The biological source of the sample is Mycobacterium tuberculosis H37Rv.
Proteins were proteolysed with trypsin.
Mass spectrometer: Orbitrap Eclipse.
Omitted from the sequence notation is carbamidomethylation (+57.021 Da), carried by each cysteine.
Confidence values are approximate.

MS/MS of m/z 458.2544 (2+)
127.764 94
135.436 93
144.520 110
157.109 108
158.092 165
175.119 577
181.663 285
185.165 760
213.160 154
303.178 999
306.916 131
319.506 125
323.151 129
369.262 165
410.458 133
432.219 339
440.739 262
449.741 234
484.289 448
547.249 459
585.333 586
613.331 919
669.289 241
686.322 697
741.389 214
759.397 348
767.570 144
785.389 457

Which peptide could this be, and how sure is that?
LVRDEQR
Match probability: 99%

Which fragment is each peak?
157.109 y1-18, 158.092 y1-17, 175.119 y1, 185.165 a2, 213.160 b2, 303.178 y2, 369.262 b3, 432.219 y3, 449.741 parent-17^2, 484.289 b4, 547.249 y4, 585.333 a5, 613.331 b5, 686.322 y5-17, 741.389 b6, 785.389 y6-17

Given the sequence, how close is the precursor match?
Theoretical m/z = 458.2540, thus error = +0.9 ppm.

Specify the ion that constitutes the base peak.
Assignment for m/z 303.178: y2, i.e. the last 2 residues (QR), charge 1+.

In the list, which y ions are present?
y1, y2, y3 and y4.

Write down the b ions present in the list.
b2, b3, b4, b5 and b6.